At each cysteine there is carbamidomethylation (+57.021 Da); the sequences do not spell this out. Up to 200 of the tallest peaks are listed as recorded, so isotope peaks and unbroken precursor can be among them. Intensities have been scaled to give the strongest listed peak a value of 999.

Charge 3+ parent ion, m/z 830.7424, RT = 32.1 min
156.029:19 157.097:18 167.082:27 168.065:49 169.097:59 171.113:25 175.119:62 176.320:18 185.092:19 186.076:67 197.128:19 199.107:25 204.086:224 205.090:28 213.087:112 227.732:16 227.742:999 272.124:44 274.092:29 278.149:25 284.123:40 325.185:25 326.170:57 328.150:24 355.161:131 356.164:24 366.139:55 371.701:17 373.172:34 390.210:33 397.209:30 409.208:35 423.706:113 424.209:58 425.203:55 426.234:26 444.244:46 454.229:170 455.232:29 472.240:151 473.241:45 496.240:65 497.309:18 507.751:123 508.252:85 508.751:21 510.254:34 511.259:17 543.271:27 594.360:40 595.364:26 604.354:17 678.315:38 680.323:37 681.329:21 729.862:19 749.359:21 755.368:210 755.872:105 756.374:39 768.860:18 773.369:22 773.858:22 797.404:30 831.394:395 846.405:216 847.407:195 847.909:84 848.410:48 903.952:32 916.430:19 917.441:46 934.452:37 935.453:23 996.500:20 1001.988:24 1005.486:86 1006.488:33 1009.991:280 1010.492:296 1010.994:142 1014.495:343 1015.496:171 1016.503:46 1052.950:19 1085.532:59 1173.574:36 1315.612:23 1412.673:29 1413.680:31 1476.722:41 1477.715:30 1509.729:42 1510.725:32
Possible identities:
1. AAETVPDLPSPPTEAPAPASNTSNR - 0.99
PTMs: none
Elemental formula: C105H168N30O40
Mass error: +0.8 ppm
Backbone bonds with an ion: 15 of 24
Peak assignments:
int. PS-CO 157.097
int. PS-H2O 167.082
int. AP 169.097
int. PT-CO 171.113
y1 175.119
int. PS 185.092
int. VP 197.128
int. PT 199.107
int. PD 213.087
b3 272.124
int. PDL 326.170
int. PTE 328.150
b4-H2O 355.161
b4-H2O isotope 356.164
b4 373.172
y8++ 423.706
y8++ isotope 424.209
int. PPTE 425.203
a5 444.244
b5-H2O 454.229
b5-H2O isotope 455.232
b5 472.240
b5 isotope 473.241
int. PPTEA 496.240
y10++ 507.751
y10++ isotope 508.252
y10++ 2nd isotope 508.751
int. PDLPS 510.254
int. PDLPS isotope 511.259
y11++ 543.271
y6 678.315
y7 749.359
y15++ 755.368
y15++ isotope 755.872
y15++ 2nd isotope 756.374
b8 797.404
y8 846.405
y8 isotope 847.407
y8 2nd isotope 848.410
y18++ 903.952
y9 917.441
y20++ 1009.991
y20++ isotope 1010.492
y20++ 2nd isotope 1010.994
y10 1014.495
y10 isotope 1015.496
y10 2nd isotope 1016.503
y11 1085.532
y13 1315.612
y14 1412.673
y14 isotope 1413.680
b15 1476.722
b15 isotope 1477.715
y15 1509.729
y15 isotope 1510.725

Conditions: For digestion, trypsin was used. Fragmentation was carried out by HCD.